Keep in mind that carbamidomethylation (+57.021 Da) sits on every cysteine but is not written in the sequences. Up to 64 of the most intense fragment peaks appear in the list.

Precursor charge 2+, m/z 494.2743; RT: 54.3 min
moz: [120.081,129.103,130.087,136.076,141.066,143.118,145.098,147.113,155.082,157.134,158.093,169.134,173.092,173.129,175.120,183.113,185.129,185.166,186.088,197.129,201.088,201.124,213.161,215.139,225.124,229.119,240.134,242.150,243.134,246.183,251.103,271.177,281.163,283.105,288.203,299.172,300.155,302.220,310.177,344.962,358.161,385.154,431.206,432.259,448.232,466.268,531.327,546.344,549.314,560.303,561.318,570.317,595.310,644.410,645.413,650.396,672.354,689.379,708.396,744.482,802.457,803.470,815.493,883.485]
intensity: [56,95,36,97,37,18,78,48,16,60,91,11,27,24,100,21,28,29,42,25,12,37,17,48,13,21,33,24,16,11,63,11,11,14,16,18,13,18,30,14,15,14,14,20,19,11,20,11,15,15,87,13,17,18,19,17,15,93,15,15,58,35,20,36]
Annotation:
m/z 175.120: y1
m/z 288.203: y2
m/z 448.232: y3
m/z 561.318: y4
m/z 281.163: y4²⁺
m/z 689.379: y5
m/z 802.457: y6
m/z 186.088: b2
m/z 299.172: b3
m/z 431.206: y3-NH3
m/z 672.354: y5-NH3
m/z 158.093: a2
m/z 271.177: a3
Potential peptides: {"NALQLCIR": 0.99}
PTMs: only the fixed ones
Formula: C41H74N14O12S
Theoretical neutral mass: 986.5331 Da
Precursor mass error: +0.9 ppm
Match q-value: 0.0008
Order not shown by the fragments: N1-A2

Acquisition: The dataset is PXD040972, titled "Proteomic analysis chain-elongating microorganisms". Sample conditions: organism: Clostridium kluyveri-dominated enrichment culture; material: cell pellet; medium: mineral medium. The digestion used trypsin. Recorded with HCD fragmentation (instrument: Q Exactive).